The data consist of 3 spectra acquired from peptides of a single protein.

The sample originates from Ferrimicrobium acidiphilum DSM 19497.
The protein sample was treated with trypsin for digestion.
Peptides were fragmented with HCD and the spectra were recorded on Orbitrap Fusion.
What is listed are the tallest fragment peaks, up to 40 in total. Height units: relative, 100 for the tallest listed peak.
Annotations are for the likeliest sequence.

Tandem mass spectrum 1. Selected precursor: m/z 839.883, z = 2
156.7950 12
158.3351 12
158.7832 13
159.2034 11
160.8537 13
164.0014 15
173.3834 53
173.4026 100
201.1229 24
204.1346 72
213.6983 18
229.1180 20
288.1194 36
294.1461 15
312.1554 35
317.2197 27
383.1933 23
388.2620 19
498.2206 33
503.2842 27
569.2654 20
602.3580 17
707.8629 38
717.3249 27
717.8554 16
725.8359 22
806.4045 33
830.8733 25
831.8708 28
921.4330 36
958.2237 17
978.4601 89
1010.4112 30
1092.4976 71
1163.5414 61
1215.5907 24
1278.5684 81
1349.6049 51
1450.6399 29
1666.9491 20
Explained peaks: 201.12 = a2+, 204.13 = y2+, 229.12 = b2+, 288.12 = int TAD, 312.16 = b3-H2O+, 317.22 = y3+, 383.19 = b4-H2O+, 388.26 = y4+, 498.22 = b5-H2O+, 503.28 = y5+, 569.27 = b6-H2O+, 602.36 = y6+, 717.32 = y15-NH3++, 725.84 = y15++, 806.40 = y8+, 830.87 = precursor-H2O++, 921.43 = y9+, 978.46 = y10+, 1092.50 = y11+, 1163.54 = y12+, 1278.57 = y13+, 1349.60 = y14+, 1450.64 = y15+
Rank 1: EVTADANGN[Deamidated]GM[Oxidation]VDAIGK
Match confidence: confident
Competing matches: none found

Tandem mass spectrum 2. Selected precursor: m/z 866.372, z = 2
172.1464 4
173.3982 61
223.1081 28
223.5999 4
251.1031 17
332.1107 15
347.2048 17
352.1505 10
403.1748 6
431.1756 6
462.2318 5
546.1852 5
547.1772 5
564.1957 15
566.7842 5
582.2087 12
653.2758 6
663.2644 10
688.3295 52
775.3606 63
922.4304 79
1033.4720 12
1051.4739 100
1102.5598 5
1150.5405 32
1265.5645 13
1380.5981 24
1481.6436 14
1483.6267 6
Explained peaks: 223.11 = a2+, 251.10 = b2+, 332.11 = int TDD, 347.20 = y3+, 352.15 = b3+, 431.18 = int TDDV, 462.23 = y4+, 564.20 = b5-H2O+, 582.21 = b5+, 663.26 = b6-H2O+, 688.33 = y6+, 775.36 = y7+, 922.43 = y8+, 1051.47 = y9+, 1150.54 = y10+, 1265.56 = y11+, 1380.60 = y12+, 1481.64 = y13+
Rank 1: SYTDDVEFSPQ[Deamidated]DATR
Match confidence: confident
Competing matches: none found

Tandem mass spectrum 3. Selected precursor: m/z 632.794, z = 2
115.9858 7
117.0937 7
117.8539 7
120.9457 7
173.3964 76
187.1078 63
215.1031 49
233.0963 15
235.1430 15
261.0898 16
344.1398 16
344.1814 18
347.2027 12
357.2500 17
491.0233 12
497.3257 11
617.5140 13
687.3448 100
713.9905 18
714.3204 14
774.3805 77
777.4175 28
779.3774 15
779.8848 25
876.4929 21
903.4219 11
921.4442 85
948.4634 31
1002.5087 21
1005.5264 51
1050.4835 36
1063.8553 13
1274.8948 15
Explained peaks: 187.11 = a2+, 215.10 = b2+, 344.14 = b3+, 344.18 = y6++, 347.20 = y3+, 687.34 = y6+, 774.38 = y7+, 903.42 = y8-H2O+, 921.44 = y8+, 1050.48 = y9+
Rank 1: DVEFSPQDATR
Match confidence: confident
Competing matches: none found

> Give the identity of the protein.
2-isopropylmalate synthase (leuA1, A0A0D8FWY0).

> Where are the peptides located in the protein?
SYTDDVEFSPQDATR (131-145), DVEFSPQDATR (135-145), EVTADANGNGMVDAIGK (417-433).

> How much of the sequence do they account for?
32 of 511 residues; coverage 6%.